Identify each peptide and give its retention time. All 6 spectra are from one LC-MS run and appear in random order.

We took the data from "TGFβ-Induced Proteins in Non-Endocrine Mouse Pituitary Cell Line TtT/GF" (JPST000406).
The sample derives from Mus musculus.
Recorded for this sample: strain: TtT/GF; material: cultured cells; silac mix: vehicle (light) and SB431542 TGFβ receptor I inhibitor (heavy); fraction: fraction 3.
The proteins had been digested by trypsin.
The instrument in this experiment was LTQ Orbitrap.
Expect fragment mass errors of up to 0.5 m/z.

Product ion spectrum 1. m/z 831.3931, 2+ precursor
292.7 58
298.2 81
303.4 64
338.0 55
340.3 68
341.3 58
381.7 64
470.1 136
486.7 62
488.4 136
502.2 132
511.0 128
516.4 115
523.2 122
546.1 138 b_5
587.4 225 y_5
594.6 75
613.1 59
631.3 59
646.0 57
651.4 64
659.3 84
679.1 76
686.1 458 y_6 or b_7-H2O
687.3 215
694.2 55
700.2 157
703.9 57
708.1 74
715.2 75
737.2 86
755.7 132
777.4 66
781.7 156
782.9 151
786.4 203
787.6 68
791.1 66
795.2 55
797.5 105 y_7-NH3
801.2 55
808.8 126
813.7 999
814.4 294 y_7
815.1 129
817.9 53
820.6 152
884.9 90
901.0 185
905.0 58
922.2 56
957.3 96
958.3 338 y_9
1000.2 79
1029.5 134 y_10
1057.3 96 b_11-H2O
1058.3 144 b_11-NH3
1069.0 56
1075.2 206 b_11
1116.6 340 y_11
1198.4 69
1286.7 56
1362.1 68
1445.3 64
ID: SQSNESAGSQVGTEFK[+6.0201]
Posterior probability: 0.99
tR = 31.5 min

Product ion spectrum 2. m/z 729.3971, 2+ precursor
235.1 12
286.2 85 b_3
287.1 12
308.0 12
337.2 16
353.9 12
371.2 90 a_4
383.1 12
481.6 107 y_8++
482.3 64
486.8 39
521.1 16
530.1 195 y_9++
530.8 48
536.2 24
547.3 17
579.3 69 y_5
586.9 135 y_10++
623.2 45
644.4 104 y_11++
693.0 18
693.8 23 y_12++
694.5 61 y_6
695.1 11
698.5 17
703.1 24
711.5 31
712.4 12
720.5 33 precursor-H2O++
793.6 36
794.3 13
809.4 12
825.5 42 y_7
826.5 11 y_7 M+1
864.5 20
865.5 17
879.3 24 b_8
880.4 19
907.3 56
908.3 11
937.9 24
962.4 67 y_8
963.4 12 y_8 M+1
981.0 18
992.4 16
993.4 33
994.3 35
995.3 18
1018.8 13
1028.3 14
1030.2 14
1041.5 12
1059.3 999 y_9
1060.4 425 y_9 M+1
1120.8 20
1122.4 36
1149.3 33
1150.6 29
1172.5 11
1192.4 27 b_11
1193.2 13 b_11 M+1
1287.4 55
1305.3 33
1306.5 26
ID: AVDIPHMDIEALK[+6.0201]
Posterior probability: 0.99
tR = 63.1 min

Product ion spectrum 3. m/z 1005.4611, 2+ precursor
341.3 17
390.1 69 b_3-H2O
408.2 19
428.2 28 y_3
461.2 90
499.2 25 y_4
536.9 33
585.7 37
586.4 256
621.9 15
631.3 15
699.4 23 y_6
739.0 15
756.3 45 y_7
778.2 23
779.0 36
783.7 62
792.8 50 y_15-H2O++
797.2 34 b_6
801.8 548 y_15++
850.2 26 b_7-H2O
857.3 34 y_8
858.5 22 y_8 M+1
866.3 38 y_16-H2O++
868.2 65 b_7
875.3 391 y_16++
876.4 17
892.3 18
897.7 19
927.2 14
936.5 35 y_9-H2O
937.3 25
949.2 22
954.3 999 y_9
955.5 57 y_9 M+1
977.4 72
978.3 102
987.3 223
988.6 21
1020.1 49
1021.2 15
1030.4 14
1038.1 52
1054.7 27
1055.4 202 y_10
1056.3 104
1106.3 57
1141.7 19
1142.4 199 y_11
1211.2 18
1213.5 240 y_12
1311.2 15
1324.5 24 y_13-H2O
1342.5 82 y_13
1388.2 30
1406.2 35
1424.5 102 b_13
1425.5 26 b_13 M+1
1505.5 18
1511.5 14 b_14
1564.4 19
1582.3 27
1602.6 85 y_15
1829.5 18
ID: EMFPYEASTPTGISASC[+57.0215]R[+6.0201]
Posterior probability: 0.99
tR = 60.1 min

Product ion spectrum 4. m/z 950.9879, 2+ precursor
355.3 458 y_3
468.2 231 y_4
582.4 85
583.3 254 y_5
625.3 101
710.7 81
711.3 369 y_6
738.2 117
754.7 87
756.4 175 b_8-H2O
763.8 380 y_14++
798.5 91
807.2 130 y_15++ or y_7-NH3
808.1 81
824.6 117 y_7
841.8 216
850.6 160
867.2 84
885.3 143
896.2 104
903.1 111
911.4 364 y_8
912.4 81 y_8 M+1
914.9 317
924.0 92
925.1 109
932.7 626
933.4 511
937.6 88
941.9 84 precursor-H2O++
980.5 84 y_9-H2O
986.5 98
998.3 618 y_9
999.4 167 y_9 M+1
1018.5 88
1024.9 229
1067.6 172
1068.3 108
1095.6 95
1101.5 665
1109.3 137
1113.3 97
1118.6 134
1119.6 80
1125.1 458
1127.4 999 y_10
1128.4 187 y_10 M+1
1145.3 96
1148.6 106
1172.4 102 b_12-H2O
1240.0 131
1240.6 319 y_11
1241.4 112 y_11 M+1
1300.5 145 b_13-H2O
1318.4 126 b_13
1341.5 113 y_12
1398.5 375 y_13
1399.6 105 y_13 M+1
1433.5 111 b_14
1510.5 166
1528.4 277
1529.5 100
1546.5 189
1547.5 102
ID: LSSSQGTIESSLQDISSR[+6.0201]
Posterior probability: 0.99
tR = 61.2 min

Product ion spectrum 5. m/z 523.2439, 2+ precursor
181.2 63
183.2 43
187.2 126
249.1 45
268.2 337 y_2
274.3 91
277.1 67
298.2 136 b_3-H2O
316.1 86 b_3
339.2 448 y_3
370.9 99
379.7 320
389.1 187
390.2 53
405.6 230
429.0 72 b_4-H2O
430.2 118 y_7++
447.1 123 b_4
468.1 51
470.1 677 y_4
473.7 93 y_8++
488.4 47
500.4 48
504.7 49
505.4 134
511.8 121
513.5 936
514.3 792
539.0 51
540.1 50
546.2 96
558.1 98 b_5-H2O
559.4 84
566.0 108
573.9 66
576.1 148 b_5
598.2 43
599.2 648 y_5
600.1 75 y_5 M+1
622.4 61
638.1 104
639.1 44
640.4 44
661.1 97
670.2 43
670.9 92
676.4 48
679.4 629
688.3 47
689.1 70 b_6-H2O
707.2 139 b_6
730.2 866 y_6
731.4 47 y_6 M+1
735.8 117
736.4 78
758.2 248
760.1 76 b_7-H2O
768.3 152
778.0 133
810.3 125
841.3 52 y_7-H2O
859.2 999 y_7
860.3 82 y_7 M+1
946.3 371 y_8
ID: VSEMEMASR[+6.0201]
Posterior probability: 0.99
tR = 30.3 min

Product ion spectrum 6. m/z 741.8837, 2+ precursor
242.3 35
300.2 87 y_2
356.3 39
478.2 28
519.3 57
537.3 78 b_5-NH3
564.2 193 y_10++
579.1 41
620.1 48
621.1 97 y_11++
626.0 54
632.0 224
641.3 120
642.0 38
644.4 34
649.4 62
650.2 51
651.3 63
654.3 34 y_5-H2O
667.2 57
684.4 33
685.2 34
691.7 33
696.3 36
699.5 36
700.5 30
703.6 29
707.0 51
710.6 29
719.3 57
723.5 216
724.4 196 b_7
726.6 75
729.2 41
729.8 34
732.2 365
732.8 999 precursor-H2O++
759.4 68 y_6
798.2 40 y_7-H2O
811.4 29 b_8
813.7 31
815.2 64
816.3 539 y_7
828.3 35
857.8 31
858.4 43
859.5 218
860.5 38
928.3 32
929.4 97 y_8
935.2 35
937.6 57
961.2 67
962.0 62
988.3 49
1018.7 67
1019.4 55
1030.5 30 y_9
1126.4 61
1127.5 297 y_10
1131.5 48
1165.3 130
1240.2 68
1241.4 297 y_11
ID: QINPTLGSQEDFK[+6.0201]
Posterior probability: 0.99
tR = 44.1 min